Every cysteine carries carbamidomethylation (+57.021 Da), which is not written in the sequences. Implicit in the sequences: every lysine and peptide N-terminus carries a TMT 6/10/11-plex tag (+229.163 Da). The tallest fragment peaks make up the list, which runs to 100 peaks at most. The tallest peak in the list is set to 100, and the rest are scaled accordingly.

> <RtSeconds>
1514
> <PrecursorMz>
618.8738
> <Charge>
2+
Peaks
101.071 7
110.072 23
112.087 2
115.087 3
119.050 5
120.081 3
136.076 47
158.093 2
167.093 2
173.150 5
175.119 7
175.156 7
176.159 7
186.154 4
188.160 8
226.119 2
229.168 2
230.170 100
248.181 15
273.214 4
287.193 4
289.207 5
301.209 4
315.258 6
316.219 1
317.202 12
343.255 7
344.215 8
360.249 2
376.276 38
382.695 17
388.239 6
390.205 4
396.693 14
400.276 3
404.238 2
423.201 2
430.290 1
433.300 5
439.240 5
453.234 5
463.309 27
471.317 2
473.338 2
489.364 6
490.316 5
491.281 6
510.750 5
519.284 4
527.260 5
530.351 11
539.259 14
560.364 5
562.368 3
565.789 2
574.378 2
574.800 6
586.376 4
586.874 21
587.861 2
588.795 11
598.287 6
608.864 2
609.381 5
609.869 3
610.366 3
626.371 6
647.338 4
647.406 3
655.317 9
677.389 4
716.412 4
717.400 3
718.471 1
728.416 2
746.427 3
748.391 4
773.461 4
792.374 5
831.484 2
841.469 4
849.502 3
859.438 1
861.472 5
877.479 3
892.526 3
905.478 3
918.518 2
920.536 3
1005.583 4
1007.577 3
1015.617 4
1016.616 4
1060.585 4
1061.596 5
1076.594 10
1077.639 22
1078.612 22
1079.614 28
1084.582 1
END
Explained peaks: [(376.276, "y1 +K"), (489.364, "y2 +L"), (718.471, "y4 +QT"), (849.502, "y5 +M"), (920.536, "y6 +A"), (317.202, "b1 +S"), (388.239, "b2 +A"), (519.284, "b3 +M"), (647.338, "b4 +Q"), (748.391, "b5 +T"), (861.472, "b6 +L"), (831.484, "y5-18"), (289.207, "a1"), (360.249, "a2"), (491.281, "a3"), (609.869, "precursor-18^2"), (610.366, "precursor-17^2"), (101.071, "immonium Q"), (230.170, "intact tag")]
Likeliest peptide: SAMQTLK [highly likely]
PTMs: only the fixed ones; Theoretical neutral mass: 1235.7313 Da; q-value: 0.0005

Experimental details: Sample organism: Homo sapiens. Quantitative proteomics comparing synovial tissue from rheumatoid arthritis and osteoarthritis patients undergoing joint replacement. Patient samples were pooled into three groups per disease, TMT-labelled, combined into one multiplex and fractionated by high pH reversed phase; each run is one fraction of the mixed sample. The sample was digested using trypsin. The spectra come from Q Exactive, and fragmentation was by HCD.